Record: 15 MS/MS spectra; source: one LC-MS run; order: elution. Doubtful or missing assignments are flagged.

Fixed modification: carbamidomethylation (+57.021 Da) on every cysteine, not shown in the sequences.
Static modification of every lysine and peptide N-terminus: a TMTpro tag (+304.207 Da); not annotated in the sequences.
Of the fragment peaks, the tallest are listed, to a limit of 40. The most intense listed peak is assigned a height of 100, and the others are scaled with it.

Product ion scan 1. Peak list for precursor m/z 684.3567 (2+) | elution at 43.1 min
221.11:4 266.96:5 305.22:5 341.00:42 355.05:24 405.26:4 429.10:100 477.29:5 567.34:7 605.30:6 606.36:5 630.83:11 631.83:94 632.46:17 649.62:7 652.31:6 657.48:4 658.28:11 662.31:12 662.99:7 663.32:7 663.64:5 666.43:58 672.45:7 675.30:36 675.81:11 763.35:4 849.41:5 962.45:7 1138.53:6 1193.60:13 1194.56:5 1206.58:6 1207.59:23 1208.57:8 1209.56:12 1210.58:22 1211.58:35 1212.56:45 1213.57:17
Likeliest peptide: not identified

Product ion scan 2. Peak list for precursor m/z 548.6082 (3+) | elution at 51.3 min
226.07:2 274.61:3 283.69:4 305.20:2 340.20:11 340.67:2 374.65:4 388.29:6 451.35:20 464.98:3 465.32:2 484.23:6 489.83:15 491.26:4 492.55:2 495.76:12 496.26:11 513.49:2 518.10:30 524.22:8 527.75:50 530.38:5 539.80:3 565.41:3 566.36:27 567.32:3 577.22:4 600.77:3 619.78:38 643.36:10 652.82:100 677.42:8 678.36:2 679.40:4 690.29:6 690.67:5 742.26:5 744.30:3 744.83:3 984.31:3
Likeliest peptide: ADWPQVSDHER
Confidence: tentative
Alternatives: none found
Peak assignments:
226.07 2 ?
274.61 3 ?
283.69 4 ?
305.20 2 ?
340.20 11 ?
340.67 2 ?
374.65 4 ?
388.29 6 ?
451.35 20 ?
464.98 3 ?
465.32 2 ?
484.23 6 y8²⁺
489.83 15 ?
491.26 4 b2
492.55 2 ?
495.76 12 ?
496.26 11 ?
513.49 2 ?
518.10 30 ?
524.22 8 ?
527.75 50 ?
530.38 5 ?
539.80 3 ?
565.41 3 ?
566.36 27 ?
567.32 3 ?
577.22 4 y9²⁺
600.77 3 ?
619.78 38 ?
643.36 10 y5
652.82 100 ?
677.42 8 b3
678.36 2 b3 iso1
679.40 4 ?
690.29 6 ?
690.67 5 ?
742.26 5 y6
744.30 3 ?
744.83 3 ?
984.31 3 ?

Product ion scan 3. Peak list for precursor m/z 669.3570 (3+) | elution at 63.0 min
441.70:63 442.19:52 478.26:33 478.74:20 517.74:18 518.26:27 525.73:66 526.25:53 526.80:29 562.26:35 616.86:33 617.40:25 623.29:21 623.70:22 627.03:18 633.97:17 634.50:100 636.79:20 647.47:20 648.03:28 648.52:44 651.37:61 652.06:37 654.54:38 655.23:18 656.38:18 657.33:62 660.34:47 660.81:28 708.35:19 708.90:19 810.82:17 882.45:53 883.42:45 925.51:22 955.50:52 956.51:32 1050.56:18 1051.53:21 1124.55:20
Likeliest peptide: YSLGETPAPPPTDTVR isolated at M+1
Confidence: tentative
Alternatives: none found
Peak assignments:
441.70 63 y8²⁺
442.19 52 ?
478.26 33 ?
478.74 20 ?
517.74 18 ?
518.26 27 ?
525.73 66 y10²⁺
526.25 53 ?
526.80 29 ?
562.26 35 b8²⁺
616.86 33 ?
617.40 25 ?
623.29 21 ?
623.70 22 ?
627.03 18 ?
633.97 17 ?
634.50 100 ?
636.79 20 ?
647.47 20 ?
648.03 28 ?
648.52 44 ?
651.37 61 ?
652.06 37 ?
654.54 38 ?
655.23 18 ?
656.38 18 ?
657.33 62 ?
660.34 47 ?
660.81 28 ?
708.35 19 b11²⁺ or b4-NH3
708.90 19 ?
810.82 17 ?
882.45 53 y8
883.42 45 ?
925.51 22 ?
955.50 52 b6
956.51 32 b6 iso1
1050.56 18 y10
1051.53 21 ?
1124.55 20 ?

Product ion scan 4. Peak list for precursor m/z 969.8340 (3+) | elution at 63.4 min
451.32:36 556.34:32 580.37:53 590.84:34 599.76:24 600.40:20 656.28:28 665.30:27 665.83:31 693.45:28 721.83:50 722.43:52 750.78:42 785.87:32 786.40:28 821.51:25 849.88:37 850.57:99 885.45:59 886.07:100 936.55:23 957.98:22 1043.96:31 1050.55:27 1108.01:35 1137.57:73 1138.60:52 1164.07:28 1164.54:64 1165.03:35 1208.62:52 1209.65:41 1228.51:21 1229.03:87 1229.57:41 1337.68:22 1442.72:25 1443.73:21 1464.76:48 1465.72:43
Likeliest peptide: GGHPLDTDTMIGAQASNDQLEK isolated at M+1
Confidence: good
Alternatives: none found
Peak assignments:
451.32 36 y1
556.34 32 b3
580.37 53 y2
590.84 34 ?
599.76 24 b9²⁺
600.40 20 ?
656.28 28 b10-H2O²⁺
665.30 27 b10²⁺
665.83 31 ?
693.45 28 y3
721.83 50 b11²⁺
722.43 52 ?
750.78 42 b12²⁺
785.87 32 b13²⁺
786.40 28 ?
821.51 25 y4
849.88 37 b14²⁺
850.57 99 ?
885.45 59 b15²⁺
886.07 100 ?
936.55 23 y5
957.98 22 ?
1043.96 31 b18²⁺
1050.55 27 y6
1108.01 35 b19²⁺
1137.57 73 y7
1138.60 52 y7 iso1
1164.07 28 ?
1164.54 64 b20²⁺
1165.03 35 ?
1208.62 52 y8
1209.65 41 y8 iso1
1228.51 21 ?
1229.03 87 b21²⁺
1229.57 41 ?
1337.68 22 ?
1442.72 25 b11
1443.73 21 b11 iso1
1464.76 48 y11
1465.72 43 y11 iso1

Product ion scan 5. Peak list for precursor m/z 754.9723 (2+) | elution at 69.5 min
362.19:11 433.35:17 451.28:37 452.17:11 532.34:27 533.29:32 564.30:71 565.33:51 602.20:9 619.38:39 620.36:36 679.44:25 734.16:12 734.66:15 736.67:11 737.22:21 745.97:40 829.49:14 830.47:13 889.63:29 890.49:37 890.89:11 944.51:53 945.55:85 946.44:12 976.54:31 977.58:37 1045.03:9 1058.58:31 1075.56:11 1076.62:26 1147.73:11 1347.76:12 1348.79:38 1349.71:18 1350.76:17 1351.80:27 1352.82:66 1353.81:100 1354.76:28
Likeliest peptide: GAVSPIDIK isolated at M+1
Confidence: firm
Alternatives: none found
Peak assignments:
362.19 11 b1
433.35 17 b2 or y1-H2O
451.28 37 y1
452.17 11 y1 iso1
532.34 27 b3
533.29 32 ?
564.30 71 y2
565.33 51 ?
602.20 9 ?
619.38 39 b4
620.36 36 ?
679.44 25 y3
734.16 12 ?
734.66 15 ?
736.67 11 ?
737.22 21 ?
745.97 40 ?
829.49 14 b6
830.47 13 ?
889.63 29 y5
890.49 37 ?
890.89 11 ?
944.51 53 b7
945.55 85 ?
946.44 12 ?
976.54 31 y6
977.58 37 ?
1045.03 9 ?
1058.58 31 ?
1075.56 11 y7
1076.62 26 ?
1147.73 11 ?
1347.76 12 ?
1348.79 38 ?
1349.71 18 ?
1350.76 17 ?
1351.80 27 ?
1352.82 66 ?
1353.81 100 ?
1354.76 28 ?

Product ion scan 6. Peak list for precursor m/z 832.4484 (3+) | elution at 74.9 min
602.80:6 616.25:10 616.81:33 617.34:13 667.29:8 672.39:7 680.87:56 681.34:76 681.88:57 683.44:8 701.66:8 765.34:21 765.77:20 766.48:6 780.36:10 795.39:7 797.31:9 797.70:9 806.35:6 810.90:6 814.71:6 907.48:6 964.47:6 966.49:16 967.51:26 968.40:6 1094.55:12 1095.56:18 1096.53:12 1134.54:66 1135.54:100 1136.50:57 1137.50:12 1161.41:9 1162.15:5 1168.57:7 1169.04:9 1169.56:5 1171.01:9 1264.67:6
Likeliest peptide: YLLTLGEHEPAPGEGGPPTVR isolated at M+1
Confidence: fair
Alternatives: none found
Peak assignments:
602.80 6 ?
616.25 10 ?
616.81 33 b8²⁺
617.34 13 ?
667.29 8 ?
672.39 7 ?
680.87 56 ?
681.34 76 b9²⁺
681.88 57 ?
683.44 8 y7
701.66 8 ?
765.34 21 ?
765.77 20 y15²⁺
766.48 6 ?
780.36 10 ?
795.39 7 ?
797.31 9 ?
797.70 9 ?
806.35 6 ?
810.90 6 ?
814.71 6 ?
907.48 6 ?
964.47 6 ?
966.49 16 y10
967.51 26 ?
968.40 6 ?
1094.55 12 b7
1095.56 18 ?
1096.53 12 ?
1134.54 66 y12
1135.54 100 ?
1136.50 57 ?
1137.50 12 ?
1161.41 9 ?
1162.15 5 ?
1168.57 7 ?
1169.04 9 ?
1169.56 5 ?
1171.01 9 ?
1264.67 6 ?

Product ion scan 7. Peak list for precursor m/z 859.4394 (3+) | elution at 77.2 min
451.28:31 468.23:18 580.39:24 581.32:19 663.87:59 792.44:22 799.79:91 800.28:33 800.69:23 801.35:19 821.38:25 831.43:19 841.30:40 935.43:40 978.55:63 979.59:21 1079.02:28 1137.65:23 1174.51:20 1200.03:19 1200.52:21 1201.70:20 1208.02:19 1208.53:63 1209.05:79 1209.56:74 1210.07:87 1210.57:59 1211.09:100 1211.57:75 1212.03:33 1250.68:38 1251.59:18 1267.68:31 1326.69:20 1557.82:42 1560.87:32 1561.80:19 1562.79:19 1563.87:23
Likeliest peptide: DCLLEVSEPNDGELVEK, carrying a sodium ion in place of a proton (+21.982 Da) at an undetermined site
Confidence: tentative
Alternatives: none found
Peak assignments:
451.28 31 y1
468.23 18 b5²⁺
580.39 24 y2
581.32 19 ?
663.87 59 y9²⁺
792.44 22 y4
799.79 91 b11²⁺
800.28 33 ?
800.69 23 ?
801.35 19 ?
821.38 25 y12²⁺
831.43 19 ?
841.30 40 ?
935.43 40 b5
978.55 63 y6
979.59 21 y6 iso1
1079.02 28 y16²⁺
1137.65 23 ?
1174.51 20 ?
1200.03 19 ?
1200.52 21 ?
1201.70 20 ?
1208.02 19 ?
1208.53 63 ?
1209.05 79 ?
1209.56 74 ?
1210.07 87 ?
1210.57 59 ?
1211.09 100 ?
1211.57 75 ?
1212.03 33 ?
1250.68 38 b8
1251.59 18 b8 iso1
1267.68 31 ?
1326.69 20 y9
1557.82 42 ?
1560.87 32 ?
1561.80 19 ?
1562.79 19 ?
1563.87 23 ?

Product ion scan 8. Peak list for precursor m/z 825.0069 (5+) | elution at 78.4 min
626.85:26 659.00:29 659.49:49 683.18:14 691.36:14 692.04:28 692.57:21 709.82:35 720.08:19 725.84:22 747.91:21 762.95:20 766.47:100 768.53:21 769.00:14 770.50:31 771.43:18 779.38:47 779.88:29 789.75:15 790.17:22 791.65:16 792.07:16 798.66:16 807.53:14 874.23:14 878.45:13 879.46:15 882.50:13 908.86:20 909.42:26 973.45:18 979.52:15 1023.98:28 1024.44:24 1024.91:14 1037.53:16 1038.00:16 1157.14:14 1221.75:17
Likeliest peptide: ALGTHPGGIHVELTGDDVTECVGGGDEIFVDDLHQR isolated at M+1
Confidence: tentative
Alternatives: none found
Peak assignments:
626.85 26 ?
659.00 29 ?
659.49 49 ?
683.18 14 y18³⁺
691.36 14 ?
692.04 28 ?
692.57 21 ?
709.82 35 ?
720.08 19 ?
725.84 22 ?
747.91 21 ?
762.95 20 ?
766.47 100 b5-H2O
768.53 21 ?
769.00 14 ?
770.50 31 ?
771.43 18 ?
779.38 47 y14²⁺
779.88 29 ?
789.75 15 ?
790.17 22 ?
791.65 16 ?
792.07 16 ?
798.66 16 ?
807.53 14 ?
874.23 14 ?
878.45 13 ?
879.46 15 ?
882.50 13 y7
908.86 20 ?
909.42 26 ?
973.45 18 y17²⁺
979.52 15 ?
1023.98 28 y18²⁺
1024.44 24 ?
1024.91 14 ?
1037.53 16 ?
1038.00 16 b18²⁺
1157.14 14 ?
1221.75 17 ?

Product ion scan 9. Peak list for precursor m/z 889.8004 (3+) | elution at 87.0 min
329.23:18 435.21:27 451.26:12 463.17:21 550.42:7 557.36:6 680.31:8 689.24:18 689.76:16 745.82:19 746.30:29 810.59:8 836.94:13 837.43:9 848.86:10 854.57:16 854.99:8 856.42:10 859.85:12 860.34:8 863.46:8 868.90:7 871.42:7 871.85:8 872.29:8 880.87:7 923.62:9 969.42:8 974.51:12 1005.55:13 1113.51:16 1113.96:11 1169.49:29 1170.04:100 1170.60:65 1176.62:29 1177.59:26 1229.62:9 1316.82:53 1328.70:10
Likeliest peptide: HFTAIADSTELPVM(ox)LYDIPGR isolated at M+1
Confidence: fair
Alternatives: none found
Peak assignments:
329.23 18 y3
435.21 27 ?
451.26 12 ?
463.17 21 ?
550.42 7 ?
557.36 6 y5
680.31 8 b10-H2O²⁺
689.24 18 b10²⁺
689.76 16 ?
745.82 19 ?
746.30 29 b11²⁺
810.59 8 ?
836.94 13 ?
837.43 9 ?
848.86 10 ?
854.57 16 ?
854.99 8 ?
856.42 10 b5-H2O
859.85 12 ?
860.34 8 ?
863.46 8 ?
868.90 7 ?
871.42 7 ?
871.85 8 ?
872.29 8 ?
880.87 7 ?
923.62 9 ?
969.42 8 ?
974.51 12 b15²⁺
1005.55 13 ?
1113.51 16 b17²⁺ or y20²⁺
1113.96 11 ?
1169.49 29 ?
1170.04 100 b18²⁺
1170.60 65 ?
1176.62 29 y10
1177.59 26 y10 iso1
1229.62 9 ?
1316.82 53 ?
1328.70 10 ?

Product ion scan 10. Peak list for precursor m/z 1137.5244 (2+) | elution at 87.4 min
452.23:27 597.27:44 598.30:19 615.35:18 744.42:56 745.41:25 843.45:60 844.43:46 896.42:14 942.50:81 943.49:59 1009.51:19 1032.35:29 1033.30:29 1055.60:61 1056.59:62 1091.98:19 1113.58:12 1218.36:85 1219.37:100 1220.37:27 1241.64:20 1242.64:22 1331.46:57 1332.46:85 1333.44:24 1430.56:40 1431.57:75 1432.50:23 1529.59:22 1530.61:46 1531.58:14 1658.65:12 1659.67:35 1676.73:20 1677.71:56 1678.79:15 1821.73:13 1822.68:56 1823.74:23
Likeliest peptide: FYEVVLGECCDCYVR isolated at M+1
Confidence: firm
Alternatives: none found
Peak assignments:
452.23 27 b1
597.27 44 y4
598.30 19 y4 iso1
615.35 18 b2
744.42 56 b3
745.41 25 b3 iso1
843.45 60 b4
844.43 46 ?
896.42 14 ?
942.50 81 b5
943.49 59 b5 iso1
1009.51 19 ?
1032.35 29 y7
1033.30 29 ?
1055.60 61 b6
1056.59 62 ?
1091.98 19 ?
1113.58 12 ?
1218.36 85 y9
1219.37 100 ?
1220.37 27 ?
1241.64 20 b8
1242.64 22 ?
1331.46 57 y10
1332.46 85 ?
1333.44 24 ?
1430.56 40 y11
1431.57 75 ?
1432.50 23 ?
1529.59 22 y12
1530.61 46 ?
1531.58 14 ?
1658.65 12 y13
1659.67 35 ?
1676.73 20 b11
1677.71 56 ?
1678.79 15 ?
1821.73 13 y14
1822.68 56 ?
1823.74 23 ?

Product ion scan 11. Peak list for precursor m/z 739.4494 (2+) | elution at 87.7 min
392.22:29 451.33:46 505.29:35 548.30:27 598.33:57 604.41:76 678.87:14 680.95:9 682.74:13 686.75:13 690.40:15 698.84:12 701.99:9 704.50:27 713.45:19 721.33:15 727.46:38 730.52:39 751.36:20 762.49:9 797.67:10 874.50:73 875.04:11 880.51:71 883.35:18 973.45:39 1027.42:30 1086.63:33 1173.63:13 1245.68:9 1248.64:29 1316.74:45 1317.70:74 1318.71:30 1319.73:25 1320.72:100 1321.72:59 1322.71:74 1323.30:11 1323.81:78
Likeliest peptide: SLVFEFK
Confidence: firm
Alternatives: none found
Termini: one end was not made by the enzyme
Peak assignments:
392.22 29 b1
451.33 46 y1
505.29 35 b2
548.30 27 ?
598.33 57 y2
604.41 76 b3
678.87 14 ?
680.95 9 ?
682.74 13 ?
686.75 13 ?
690.40 15 ?
698.84 12 ?
701.99 9 ?
704.50 27 ?
713.45 19 ?
721.33 15 ?
727.46 38 y3
730.52 39 parent-H2O²⁺
751.36 20 b4
762.49 9 ?
797.67 10 ?
874.50 73 y4
875.04 11 ?
880.51 71 b5
883.35 18 ?
973.45 39 y5
1027.42 30 b6
1086.63 33 y6
1173.63 13 ?
1245.68 9 ?
1248.64 29 ?
1316.74 45 ?
1317.70 74 ?
1318.71 30 ?
1319.73 25 ?
1320.72 100 ?
1321.72 59 ?
1322.71 74 ?
1323.30 11 ?
1323.81 78 ?

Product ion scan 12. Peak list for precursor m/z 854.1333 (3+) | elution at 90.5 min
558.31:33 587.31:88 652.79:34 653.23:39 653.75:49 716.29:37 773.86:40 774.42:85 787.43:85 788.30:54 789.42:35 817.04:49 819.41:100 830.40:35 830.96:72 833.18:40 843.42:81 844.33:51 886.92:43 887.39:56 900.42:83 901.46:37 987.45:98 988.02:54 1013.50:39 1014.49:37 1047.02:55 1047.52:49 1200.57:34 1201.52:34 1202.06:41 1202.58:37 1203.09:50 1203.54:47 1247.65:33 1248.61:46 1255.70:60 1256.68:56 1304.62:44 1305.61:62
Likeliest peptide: GPVVADLVAEGPHLLAEGPGGSGR isolated at M+1
Confidence: good
Alternatives: none found
Peak assignments:
558.31 33 b3
587.31 88 y7
652.79 34 ?
653.23 39 y14²⁺
653.75 49 ?
716.29 37 y8
773.86 40 ?
774.42 85 b13²⁺
787.43 85 y9
788.30 54 y9 iso1
789.42 35 ?
817.04 49 ?
819.41 100 ?
830.40 35 ?
830.96 72 b14²⁺
833.18 40 ?
843.42 81 b6
844.33 51 b6 iso1
886.92 43 b15²⁺
887.39 56 ?
900.42 83 y10
901.46 37 y10 iso1
987.45 98 ?
988.02 54 ?
1013.50 39 y11
1014.49 37 ?
1047.02 55 ?
1047.52 49 ?
1200.57 34 ?
1201.52 34 ?
1202.06 41 ?
1202.58 37 ?
1203.09 50 ?
1203.54 47 ?
1247.65 33 y13
1248.61 46 ?
1255.70 60 b10
1256.68 56 b10 iso1
1304.62 44 y14
1305.61 62 ?

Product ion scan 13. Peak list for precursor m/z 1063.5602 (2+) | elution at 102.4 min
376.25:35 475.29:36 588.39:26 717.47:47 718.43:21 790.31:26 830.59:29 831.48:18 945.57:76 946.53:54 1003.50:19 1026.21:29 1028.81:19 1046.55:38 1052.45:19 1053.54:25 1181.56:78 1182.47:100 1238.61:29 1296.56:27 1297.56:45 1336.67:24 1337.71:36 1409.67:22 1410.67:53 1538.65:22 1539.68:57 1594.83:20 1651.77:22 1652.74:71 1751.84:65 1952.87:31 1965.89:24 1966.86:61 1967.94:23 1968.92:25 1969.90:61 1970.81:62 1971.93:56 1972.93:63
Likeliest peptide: AVLEIDEYVSGLGWDR
Confidence: firm
Alternatives: none found
Peak assignments:
376.25 35 b1
475.29 36 b2
588.39 26 b3
717.47 47 b4
718.43 21 b4 iso1
790.31 26 y7
830.59 29 b5
831.48 18 b5 iso1
945.57 76 b6
946.53 54 b6 iso1
1003.50 19 ?
1026.21 29 ?
1028.81 19 ?
1046.55 38 ?
1052.45 19 y9
1053.54 25 ?
1181.56 78 y10
1182.47 100 ?
1238.61 29 ?
1296.56 27 y11
1297.56 45 ?
1336.67 24 b9
1337.71 36 ?
1409.67 22 y12
1410.67 53 ?
1538.65 22 y13
1539.68 57 ?
1594.83 20 ?
1651.77 22 y14
1652.74 71 ?
1751.84 65 ?
1952.87 31 ?
1965.89 24 ?
1966.86 61 ?
1967.94 23 ?
1968.92 25 ?
1969.90 61 ?
1970.81 62 ?
1971.93 56 ?
1972.93 63 ?

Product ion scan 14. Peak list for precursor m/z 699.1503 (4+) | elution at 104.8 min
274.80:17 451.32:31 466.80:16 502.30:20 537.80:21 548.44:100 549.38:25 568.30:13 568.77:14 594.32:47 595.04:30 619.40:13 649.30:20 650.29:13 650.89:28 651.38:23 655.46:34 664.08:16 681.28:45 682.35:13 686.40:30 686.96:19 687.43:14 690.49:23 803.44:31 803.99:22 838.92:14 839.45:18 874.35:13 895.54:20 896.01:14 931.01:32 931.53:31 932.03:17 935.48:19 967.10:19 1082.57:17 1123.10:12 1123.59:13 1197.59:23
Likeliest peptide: QALEQEALLAYAAIAAGANAPK isolated at M+1
Confidence: fair
Alternatives: QALEQEALLAYAAIAAGAN(deam)APK (speculative)
Peak assignments (first sequence):
274.80 17 y2²⁺
451.32 31 y1
466.80 16 y7²⁺
502.30 20 y8²⁺ or b6²⁺
537.80 21 ?
548.44 100 y2
549.38 25 y2 iso1
568.30 13 ?
568.77 14 ?
594.32 47 y10²⁺ or b8²⁺
595.04 30 ?
619.40 13 y3
649.30 20 ?
650.29 13 ?
650.89 28 ?
651.38 23 ?
655.46 34 ?
664.08 16 ?
681.28 45 ?
682.35 13 ?
686.40 30 b10²⁺
686.96 19 ?
687.43 14 ?
690.49 23 ?
803.44 31 y14²⁺ or b12²⁺
803.99 22 ?
838.92 14 ?
839.45 18 b13²⁺
874.35 13 b5
895.54 20 y16²⁺ or b14²⁺
896.01 14 ?
931.01 32 b15²⁺
931.53 31 ?
932.03 17 ?
935.48 19 ?
967.10 19 ?
1082.57 17 ?
1123.10 12 ?
1123.59 13 b20²⁺
1197.59 23 ?

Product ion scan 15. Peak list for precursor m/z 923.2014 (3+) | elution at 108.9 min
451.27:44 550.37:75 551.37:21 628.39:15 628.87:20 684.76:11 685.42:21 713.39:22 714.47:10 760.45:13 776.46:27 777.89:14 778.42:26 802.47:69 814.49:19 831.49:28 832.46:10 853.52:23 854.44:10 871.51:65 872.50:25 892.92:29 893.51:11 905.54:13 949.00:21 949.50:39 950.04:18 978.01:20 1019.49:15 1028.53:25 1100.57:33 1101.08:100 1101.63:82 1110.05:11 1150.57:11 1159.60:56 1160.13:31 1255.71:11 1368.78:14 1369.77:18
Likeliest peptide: TILQAPVDLLWN(deam)GGIGTYVK
Confidence: fair
Alternatives: none found
Peak assignments:
451.27 44 y1
550.37 75 y2
551.37 21 y2 iso1
628.39 15 b9²⁺
628.87 20 ?
684.76 11 ?
685.42 21 b10²⁺
713.39 22 y3
714.47 10 y3 iso1
760.45 13 b4
776.46 27 ?
777.89 14 ?
778.42 26 b11²⁺
802.47 69 ?
814.49 19 y4
831.49 28 b5
832.46 10 b5 iso1
853.52 23 y5-H2O
854.44 10 ?
871.51 65 y5
872.50 25 y5 iso1
892.92 29 b14²⁺
893.51 11 ?
905.54 13 ?
949.00 21 ?
949.50 39 b15²⁺
950.04 18 ?
978.01 20 b16²⁺
1019.49 15 ?
1028.53 25 b17²⁺
1100.57 33 b18-H2O²⁺
1101.08 100 ?
1101.63 82 ?
1110.05 11 b18²⁺
1150.57 11 ?
1159.60 56 b19²⁺
1160.13 31 ?
1255.71 11 b9
1368.78 14 b10
1369.77 18 ?

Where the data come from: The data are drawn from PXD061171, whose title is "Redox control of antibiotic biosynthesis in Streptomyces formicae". Organism(s): Streptomyces formicae. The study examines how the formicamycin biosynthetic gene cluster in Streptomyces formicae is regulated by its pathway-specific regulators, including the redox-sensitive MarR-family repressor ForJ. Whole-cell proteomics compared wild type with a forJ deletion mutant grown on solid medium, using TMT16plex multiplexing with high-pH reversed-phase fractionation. Experimental condition: material: whole-cell biomass; medium: SFM agar; time: 5 days growth. Enzymatic digestion was performed using trypsin. MS2 spectra: CID, acquired on Orbitrap Eclipse. Expect fragment mass errors of up to 0.5 m/z.